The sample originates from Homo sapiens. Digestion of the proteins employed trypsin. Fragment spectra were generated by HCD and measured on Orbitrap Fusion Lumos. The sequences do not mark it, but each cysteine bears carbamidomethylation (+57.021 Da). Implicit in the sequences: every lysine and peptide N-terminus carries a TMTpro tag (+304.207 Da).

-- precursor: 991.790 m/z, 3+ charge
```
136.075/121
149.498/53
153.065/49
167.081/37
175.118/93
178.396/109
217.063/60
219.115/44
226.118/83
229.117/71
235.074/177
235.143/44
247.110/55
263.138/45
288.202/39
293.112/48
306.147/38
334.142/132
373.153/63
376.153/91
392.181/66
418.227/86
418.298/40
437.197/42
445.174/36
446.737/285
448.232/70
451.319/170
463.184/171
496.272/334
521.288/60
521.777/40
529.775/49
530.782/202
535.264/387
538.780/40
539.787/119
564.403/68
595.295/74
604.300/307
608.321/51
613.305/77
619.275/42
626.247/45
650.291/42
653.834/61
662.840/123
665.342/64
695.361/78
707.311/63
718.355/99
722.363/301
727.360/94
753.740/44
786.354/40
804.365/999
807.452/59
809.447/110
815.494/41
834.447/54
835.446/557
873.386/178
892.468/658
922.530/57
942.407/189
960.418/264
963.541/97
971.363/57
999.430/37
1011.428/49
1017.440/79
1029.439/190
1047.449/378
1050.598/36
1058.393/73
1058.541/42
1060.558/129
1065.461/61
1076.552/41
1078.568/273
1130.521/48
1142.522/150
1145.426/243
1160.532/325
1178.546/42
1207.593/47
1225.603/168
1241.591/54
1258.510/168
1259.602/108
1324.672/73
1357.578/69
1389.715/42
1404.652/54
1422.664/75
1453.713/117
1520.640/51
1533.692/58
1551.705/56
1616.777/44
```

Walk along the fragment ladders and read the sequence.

Given a precursor m/z of 991.790 and a charge of 3+, the neutral mass equals 2972.348 Da.

Reading the y ions from the C-terminus, with water plus a proton (19.018) as the start:
y1 175.118: +156.100 = R
y2 288.202: +113.084 = L/I
y3 448.232: +160.030 = C(+57.02)
y4 535.264: +87.032 = S
y5 650.291: +115.027 = D
y6 707.311: +57.020 = G
y7 804.365: +97.054 = P
y8 971.363: +166.998 = S(+79.97)
y9 1058.393: +87.030 = S
y10 1145.426: +87.033 = S
y11 1258.510: +113.084 = L/I
y12 1357.578: +99.068 = V
y13 1520.640: +163.062 = Y
Last y ion to MH+: 1452.72 = an unread stretch

Take a proton (1.007) as the start and read the b series from the N-terminus:
b2 521.288: +520.281 = a gap (could be D + T, or E + S, after taking off the terminal +304.21, in either order)
b3 608.321: +87.033 = S
b4 665.342: +57.021 = G
b5 722.363: +57.021 = G
b6 835.446: +113.083 = L/I
b7 892.468: +57.022 = G
b9 1078.568: +186.100 = a gap (could be S + V, in either order)
b10 1225.603: +147.035 = M(+15.99)
b11 1324.672: +99.069 = V
b12 1453.713: +129.041 = E
b13 1616.777: +163.064 = Y

So far the sequence reads [520.281 Da]SGGLG[186.100 Da]M(+15.99)VEYVLSSS(+79.97)PGDSCLR, with masses in place of the unread parts. Leu and Ile weigh the same, so both are written L.

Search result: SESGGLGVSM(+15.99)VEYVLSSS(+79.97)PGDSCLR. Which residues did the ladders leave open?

- (+304.21)-SE: calculated 520.282, observed 520.281
- VS: calculated 186.100, observed 186.100
Calculated mass 2972.347 Da; observed 2972.348 Da.

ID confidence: secure
Interpreted peaks: imm. Y (136.075) | y1 (175.118) | internal-SM(+15.99)-H2O (217.063) | internal-M(+15.99)V-CO (219.115) | internal-VE (229.117) | internal-SM(+15.99) (235.074) | internal-YV-CO (235.143) | internal-M(+15.99)V (247.110) | internal-YV (263.138) | y2 (288.202) | internal-EY (293.112) | internal-VSM(+15.99) (334.142) | internal-M(+15.99)VE (376.153) | internal-VEY (392.181) | y8-H3PO4^2+ (437.197) | y3 (448.232) | internal-SM(+15.99)VE (463.184) | b2 (521.288) | y4 (535.264) | b3 (608.321) | y5 (650.291) | b4 (665.342) | y6 (707.311) | b5 (722.363) | y7-H2O (786.354) | y7 (804.365) | a6 (807.452) | b6 (835.446) | y8-H3PO4 (873.386) | b7 (892.468) | y9-H3PO4 (960.418) | y8 (971.363) | y10-H3PO4 (1047.449) | y9 (1058.393) | b9-H2O (1060.558) | b9 (1078.568) | y10 (1145.426) | y11-H3PO4 (1160.532) | b10-H2O (1207.593) | b10 (1225.603) | y11 (1258.510) | y12-H3PO4 (1259.602) | b11 (1324.672) | y12 (1357.578) | b12-CH4SO (1389.715) | y13-H3PO4 (1422.664) | b12 (1453.713) | y13 (1520.640) | y14-H3PO4 (1551.705) | b13 (1616.777)